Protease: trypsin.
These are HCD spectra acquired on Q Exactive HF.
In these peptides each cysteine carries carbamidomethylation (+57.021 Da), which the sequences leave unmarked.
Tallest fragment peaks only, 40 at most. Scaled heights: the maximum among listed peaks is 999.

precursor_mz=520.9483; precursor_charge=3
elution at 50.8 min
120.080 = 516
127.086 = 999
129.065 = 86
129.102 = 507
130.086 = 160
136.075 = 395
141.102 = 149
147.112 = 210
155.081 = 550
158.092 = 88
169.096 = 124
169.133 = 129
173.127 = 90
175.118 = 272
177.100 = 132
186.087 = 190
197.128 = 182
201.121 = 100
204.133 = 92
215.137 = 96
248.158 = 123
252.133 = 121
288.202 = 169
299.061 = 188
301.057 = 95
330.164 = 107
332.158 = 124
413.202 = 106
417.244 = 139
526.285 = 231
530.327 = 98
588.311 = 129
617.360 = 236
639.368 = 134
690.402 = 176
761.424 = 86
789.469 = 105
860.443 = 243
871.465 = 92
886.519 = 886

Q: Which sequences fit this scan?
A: KQPAYLGGESLELR - very strong, 99%

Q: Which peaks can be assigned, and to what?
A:
120.08 b(2)-H2O++
136.08 immonium Y
158.09 y(1)-NH3
169.10 b(3)-NH3++
175.12 y(1)
288.20 y(2)
330.16 int(ESL)
332.16 int(PAY)
417.24 y(3)
530.33 y(4)
588.31 b(5)
617.36 y(5)
860.44 y(8)

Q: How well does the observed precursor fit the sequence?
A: The theoretical m/z is 520.9509, which gives an error of -4.9 ppm.